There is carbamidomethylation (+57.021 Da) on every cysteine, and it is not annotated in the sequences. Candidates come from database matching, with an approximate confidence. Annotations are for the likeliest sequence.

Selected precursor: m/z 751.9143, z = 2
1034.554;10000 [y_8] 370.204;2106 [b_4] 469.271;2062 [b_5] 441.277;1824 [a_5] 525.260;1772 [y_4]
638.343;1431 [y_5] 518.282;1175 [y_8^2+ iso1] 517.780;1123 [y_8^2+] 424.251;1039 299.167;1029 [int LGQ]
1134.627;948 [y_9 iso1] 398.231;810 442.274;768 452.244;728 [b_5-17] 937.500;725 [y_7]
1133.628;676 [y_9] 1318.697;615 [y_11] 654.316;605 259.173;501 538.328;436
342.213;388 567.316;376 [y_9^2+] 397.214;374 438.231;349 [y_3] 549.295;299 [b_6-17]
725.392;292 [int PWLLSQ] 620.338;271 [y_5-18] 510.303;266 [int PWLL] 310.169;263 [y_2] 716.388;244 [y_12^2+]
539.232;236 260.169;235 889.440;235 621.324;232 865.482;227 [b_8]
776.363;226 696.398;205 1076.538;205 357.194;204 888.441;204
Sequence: ALGQVPWLLSQYK
Confidence in the match: confident, 99%
Modified residues: none
Precursor error: -10.1 ppm
Intensity explained: 81%
Backbone bonds with an ion: 9 of 12
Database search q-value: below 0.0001
Observed mass: 1501.814 Da

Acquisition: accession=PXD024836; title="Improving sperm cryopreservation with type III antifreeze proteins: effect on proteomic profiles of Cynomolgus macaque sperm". The sample: organism: Macaca fascicularis; material: sperm. enzyme=trypsin. Recorded on timsTOF Pro.